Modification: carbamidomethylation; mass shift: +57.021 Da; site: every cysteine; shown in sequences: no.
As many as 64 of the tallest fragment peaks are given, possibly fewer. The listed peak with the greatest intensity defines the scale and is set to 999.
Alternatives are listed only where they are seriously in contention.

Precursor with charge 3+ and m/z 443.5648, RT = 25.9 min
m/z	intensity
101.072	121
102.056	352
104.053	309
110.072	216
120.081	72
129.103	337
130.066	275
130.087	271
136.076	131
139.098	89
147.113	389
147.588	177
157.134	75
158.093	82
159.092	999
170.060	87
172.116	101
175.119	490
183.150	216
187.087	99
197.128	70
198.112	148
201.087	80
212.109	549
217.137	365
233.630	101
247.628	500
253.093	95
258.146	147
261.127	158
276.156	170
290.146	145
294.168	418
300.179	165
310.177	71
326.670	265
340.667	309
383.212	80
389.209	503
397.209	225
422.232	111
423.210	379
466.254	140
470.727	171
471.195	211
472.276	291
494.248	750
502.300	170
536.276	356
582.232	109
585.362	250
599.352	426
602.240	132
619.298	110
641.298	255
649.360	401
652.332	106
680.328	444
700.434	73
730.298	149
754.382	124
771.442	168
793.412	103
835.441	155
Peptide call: RHEAWLM[+15.9949]LEK, 99%
PTMs: oxidation on M7 | Chemical formula: C59H93N17O16S | Monoisotopic mass: 1327.6707 Da | Precursor error: +1.4 ppm | Share of listed intensity explained: 63% | Bond coverage: 8 of 9 | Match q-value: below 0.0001 | Protein match: 30S ribosomal protein S1 (rpsA, A0A6L9JGS6) | Neutral mass: 1327.673 Da | Order not fixed by the main ion series: R1-H2
What each peak is:
mz,ion
147.11,y1
276.16,y2
536.28,y4
649.36,y5
835.44,y6
294.17,b2
147.59,b2^2+
423.21,b3
212.11,b3^2+
494.25,b4
247.63,b4^2+
680.33,b5
340.67,b5^2+
793.41,b6
397.21,b6^2+
470.73,b7^2+
129.10,y1-18
130.09,y1-17
258.15,y2-18
472.28,y4-64
585.36,y5-64
771.44,y6-64
466.25,a4
652.33,a5
422.23,parent-64^3+
201.09,internal EA
261.13,internal LM[+15.9949]
102.06,E immonium
104.05,M immonium
110.07,H immonium
159.09,W immonium
Looks chimeric with: AFHDMQPIVDR (3+), giving y1 175.12, y2 290.15, y3 389.21, b4 471.20, y4 502.30, y5 599.35, b5 602.24, b6 730.30

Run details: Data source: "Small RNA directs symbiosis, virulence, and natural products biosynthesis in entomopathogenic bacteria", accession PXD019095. This sample is of Photorhabdus laumondii origin. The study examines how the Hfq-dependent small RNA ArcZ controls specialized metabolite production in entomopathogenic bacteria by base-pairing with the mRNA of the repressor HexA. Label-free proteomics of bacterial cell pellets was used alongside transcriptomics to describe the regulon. Cell pellets lysed in deoxycholate buffer, reduced with TCEP, alkylated with chloroacetamide, trypsin digested, desalted on C18 spin columns; nanoLC C18 30 min gradient on Q Exactive Plus, label-free quantification. Protein digestion was performed with trypsin.